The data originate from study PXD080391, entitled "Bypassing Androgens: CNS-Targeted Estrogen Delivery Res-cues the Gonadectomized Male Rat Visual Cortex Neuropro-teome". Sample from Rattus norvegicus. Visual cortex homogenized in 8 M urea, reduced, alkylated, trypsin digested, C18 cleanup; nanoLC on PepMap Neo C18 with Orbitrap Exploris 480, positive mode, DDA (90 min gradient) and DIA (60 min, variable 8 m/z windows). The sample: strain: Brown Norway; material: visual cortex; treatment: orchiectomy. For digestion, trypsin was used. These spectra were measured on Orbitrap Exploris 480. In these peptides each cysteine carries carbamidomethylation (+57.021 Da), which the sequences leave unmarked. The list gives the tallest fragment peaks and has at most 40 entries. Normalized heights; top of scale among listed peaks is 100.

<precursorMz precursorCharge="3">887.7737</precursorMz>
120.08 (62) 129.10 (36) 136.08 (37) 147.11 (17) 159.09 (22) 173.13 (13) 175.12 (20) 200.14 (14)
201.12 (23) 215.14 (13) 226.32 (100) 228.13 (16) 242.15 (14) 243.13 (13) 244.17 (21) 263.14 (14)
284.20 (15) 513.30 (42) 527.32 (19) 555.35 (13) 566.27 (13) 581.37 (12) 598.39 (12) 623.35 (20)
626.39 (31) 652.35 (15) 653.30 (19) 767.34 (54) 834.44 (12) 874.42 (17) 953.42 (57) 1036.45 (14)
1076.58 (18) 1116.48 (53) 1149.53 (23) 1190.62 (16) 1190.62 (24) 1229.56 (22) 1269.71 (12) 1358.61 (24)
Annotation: 175.12 (y1); 566.27 (y4); 653.30 (y5); 767.34 (y6); 953.42 (y7); 1116.48 (y8); 1229.56 (y9); 1358.61 (y10); 201.12 (b2); 623.35 (b6); 834.44 (b8); 1076.58 (b10); 1190.62 (b11); 652.35 (b12^2+); 173.13 (a2); 200.14 (NL-CO internal); 215.14 (IT internal); 228.13 (NL internal); 243.13 (LE internal); 136.08 (imm(Y)); 159.09 (imm(W))
Best candidate: SLITHAPNLENIELYWNSYNNR (very high)
PTMs: none
Molecular formula: C119H177N33O37
Precursor error: +0.4 ppm
Explained intensity: 50%
Backbone bonds with an ion: 13 of 21
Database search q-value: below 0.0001
Precursor neutral mass: 2660.299 Da
Order not shown by the fragments: S1-L2, I3-A6, P7-N8, L9-E10, Y19-N21